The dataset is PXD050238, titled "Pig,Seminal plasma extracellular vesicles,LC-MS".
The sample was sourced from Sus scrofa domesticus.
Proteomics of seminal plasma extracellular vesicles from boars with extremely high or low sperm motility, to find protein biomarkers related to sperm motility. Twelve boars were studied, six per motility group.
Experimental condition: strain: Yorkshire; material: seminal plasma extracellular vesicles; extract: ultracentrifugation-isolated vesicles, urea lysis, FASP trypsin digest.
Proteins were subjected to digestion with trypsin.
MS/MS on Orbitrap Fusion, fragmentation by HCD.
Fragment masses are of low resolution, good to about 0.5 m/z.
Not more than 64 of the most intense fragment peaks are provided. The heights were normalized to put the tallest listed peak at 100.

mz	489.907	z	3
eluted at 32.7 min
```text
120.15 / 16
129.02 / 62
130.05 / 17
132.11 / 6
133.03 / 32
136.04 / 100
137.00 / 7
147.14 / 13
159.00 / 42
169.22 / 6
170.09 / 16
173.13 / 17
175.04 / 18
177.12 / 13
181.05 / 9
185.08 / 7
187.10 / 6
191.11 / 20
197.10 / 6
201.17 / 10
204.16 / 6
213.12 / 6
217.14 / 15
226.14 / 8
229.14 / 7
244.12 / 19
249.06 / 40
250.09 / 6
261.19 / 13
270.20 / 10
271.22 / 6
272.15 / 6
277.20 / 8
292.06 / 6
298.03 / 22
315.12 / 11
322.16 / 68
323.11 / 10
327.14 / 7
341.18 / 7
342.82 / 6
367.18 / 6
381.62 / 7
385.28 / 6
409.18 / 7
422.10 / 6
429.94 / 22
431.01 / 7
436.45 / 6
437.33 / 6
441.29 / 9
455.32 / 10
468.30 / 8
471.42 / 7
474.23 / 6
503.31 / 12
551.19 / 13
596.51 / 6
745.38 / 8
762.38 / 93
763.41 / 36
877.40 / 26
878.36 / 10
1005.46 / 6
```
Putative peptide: LYWKDPNNDFR
Confidence in the match: almost certain, 99%
Alternative assignments: none
Formula: C68H94N18O19; Intensity explained: 48%; Bond coverage: 7 of 10; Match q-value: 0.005; Precursor neutral mass: 1466.699 Da; Residues the ladder does not order: L1-Y2, P6-N7, N8-D9
Fragment ions: 120.15 = imm(F), 136.04 = imm(Y), 159.00 = imm(W), 175.04 = y1, 249.06 = a2, 277.20 = b2, 322.16 = y2, 381.62 = y6++, 503.31 = y8++, 551.19 = y4, 596.51 = y9++, 762.38 = y6, 763.41 = y6 M+1, 877.40 = y7, 878.36 = y7 M+1, 1005.46 = y8